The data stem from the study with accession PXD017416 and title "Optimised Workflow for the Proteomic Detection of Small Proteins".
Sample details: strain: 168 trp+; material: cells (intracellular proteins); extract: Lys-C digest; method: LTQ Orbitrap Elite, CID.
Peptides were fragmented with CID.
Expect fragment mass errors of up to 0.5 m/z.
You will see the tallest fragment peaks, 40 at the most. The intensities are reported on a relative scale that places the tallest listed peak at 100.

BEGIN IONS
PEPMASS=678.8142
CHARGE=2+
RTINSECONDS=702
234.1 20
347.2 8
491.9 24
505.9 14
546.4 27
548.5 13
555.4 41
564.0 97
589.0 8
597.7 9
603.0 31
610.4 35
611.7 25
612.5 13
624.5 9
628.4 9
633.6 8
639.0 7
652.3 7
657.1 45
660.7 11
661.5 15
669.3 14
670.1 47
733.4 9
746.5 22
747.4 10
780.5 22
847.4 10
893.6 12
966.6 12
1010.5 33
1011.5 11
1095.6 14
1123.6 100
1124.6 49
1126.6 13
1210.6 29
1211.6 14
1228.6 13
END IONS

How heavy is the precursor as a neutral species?
Evaluating 2 × (m/z − 1.00728) gives 1355.614 Da.

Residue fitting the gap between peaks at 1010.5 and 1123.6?
Subtraction gives 113.1, which matches the residue mass of leucine or isoleucine (L/I) (113.1).

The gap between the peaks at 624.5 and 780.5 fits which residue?
gap=156.0; residue=arginine (R); residue mass=156.1

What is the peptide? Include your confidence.
- TEC[Carbamidomethyl]GERNYISK, 99%

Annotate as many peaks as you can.
m/z 1123.6: b9
m/z 564.0: y9++
m/z 1124.6: b9 isotope
m/z 670.1: precursor-H2O++
m/z 1010.5: b8
m/z 1210.6: b10
m/z 780.5: y6
m/z 234.1: y2
m/z 1211.6: b10 isotope
m/z 505.9: b8++
m/z 1095.6: a9
m/z 1126.6: y9
m/z 966.6: y8
m/z 1011.5: b8 isotope
m/z 847.4: b7
m/z 628.4: y10++
m/z 733.4: b6
m/z 624.5: y5
m/z 347.2: y3

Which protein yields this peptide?
Large ribosomal subunit protein bL33A (rpmGA, P56849), residues 10 to 20.